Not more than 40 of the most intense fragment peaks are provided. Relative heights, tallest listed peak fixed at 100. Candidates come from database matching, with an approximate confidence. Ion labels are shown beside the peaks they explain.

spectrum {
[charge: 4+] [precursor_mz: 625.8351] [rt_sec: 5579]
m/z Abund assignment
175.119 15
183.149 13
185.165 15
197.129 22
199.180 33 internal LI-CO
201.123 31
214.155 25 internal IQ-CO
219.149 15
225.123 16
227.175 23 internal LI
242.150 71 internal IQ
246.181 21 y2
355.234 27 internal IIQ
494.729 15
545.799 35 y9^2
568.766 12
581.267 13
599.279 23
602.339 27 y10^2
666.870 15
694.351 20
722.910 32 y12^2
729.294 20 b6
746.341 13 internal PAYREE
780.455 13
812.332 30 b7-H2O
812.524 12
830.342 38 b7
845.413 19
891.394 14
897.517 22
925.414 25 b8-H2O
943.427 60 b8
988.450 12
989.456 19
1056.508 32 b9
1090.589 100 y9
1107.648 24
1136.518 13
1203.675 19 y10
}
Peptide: AQNHYDTLIIQLPAYREEVVK
How sure: highly likely
Runners-up: none found
Calculated mass: 2499.3122 Da
Precursor error: -0.4 ppm
Matched intensity: 63%
Backbone bonds with an ion: 7 of 20
From protein: Desmoplakin a (LOC127373778, A0A8C4HWH1)
Taxon: Dicentrarchus labrax
Residues the ladder does not order: A1-D6, I10-Q11, P13-V19, V20-K21
Probable second peptide in the scan: IDTHNIIVNQLVFPDSERPC[+57.0215]K/4 at m/z 624.57, with b5 (581.267) | b6 (694.351) | y7 (891.394) | y8 (988.450)

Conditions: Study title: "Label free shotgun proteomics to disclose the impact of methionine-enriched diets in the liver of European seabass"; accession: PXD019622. Source organism: Dicentrarchus labrax. Recorded for this sample: material: liver; time: 85 days of feeding. Protease for the digest: trypsin. Recorded on Q Exactive.